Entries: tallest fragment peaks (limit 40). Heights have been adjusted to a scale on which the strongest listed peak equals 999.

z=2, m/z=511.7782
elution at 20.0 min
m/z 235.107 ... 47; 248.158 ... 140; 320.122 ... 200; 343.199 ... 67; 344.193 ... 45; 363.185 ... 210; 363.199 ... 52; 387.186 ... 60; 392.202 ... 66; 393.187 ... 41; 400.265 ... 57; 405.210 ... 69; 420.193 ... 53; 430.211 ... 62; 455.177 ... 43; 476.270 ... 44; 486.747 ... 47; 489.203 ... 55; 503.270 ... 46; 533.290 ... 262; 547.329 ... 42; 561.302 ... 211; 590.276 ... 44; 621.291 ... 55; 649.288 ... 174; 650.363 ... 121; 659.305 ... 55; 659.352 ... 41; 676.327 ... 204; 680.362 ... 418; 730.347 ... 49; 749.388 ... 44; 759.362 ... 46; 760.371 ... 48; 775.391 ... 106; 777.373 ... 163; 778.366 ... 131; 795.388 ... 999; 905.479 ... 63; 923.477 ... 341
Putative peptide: VKDFGIDTK
Confidence: 0.99
Modifications: none
Elemental formula: C46H75N11O15
Calculated mass: 1021.5444 Da
Explained intensity: 66%
Backbone bonds with an ion: 7 of 8
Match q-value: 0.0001
Stretches of unproven order: T8-K9
Ion assignments:
m/z 235.107 ... 47 n/a; 248.158 ... 140 y2; 320.122 ... 200 internal DFG; 343.199 ... 67 b3; 344.193 ... 45 n/a; 363.185 ... 210 y3; 363.199 ... 52 n/a; 387.186 ... 60 internal GIDT; 392.202 ... 66 n/a; 393.187 ... 41 n/a; 400.265 ... 57 n/a; 405.210 ... 69 n/a; 420.193 ... 53 n/a; 430.211 ... 62 b8-NH3 2+; 455.177 ... 43 n/a; 476.270 ... 44 y4; 486.747 ... 47 n/a; 489.203 ... 55 n/a; 503.270 ... 46 prec-NH3 2+; 533.290 ... 262 y5; 547.329 ... 42 n/a; 561.302 ... 211 n/a; 590.276 ... 44 n/a; 621.291 ... 55 n/a; 649.288 ... 174 n/a; 650.363 ... 121 n/a; 659.305 ... 55 n/a; 659.352 ... 41 n/a; 676.327 ... 204 n/a; 680.362 ... 418 y6; 730.347 ... 49 n/a; 749.388 ... 44 n/a; 759.362 ... 46 n/a; 760.371 ... 48 n/a; 775.391 ... 106 b7; 777.373 ... 163 y7-H2O; 778.366 ... 131 y7-NH3; 795.388 ... 999 y7; 905.479 ... 63 y8-H2O; 923.477 ... 341 y8

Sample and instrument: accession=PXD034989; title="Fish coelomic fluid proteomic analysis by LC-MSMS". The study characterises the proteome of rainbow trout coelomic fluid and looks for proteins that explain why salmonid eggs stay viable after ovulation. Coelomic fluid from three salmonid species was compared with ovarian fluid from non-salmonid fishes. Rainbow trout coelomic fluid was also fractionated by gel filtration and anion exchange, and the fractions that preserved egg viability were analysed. The peptides result from digestion with trypsin. Instrument for these spectra: timsTOF Pro.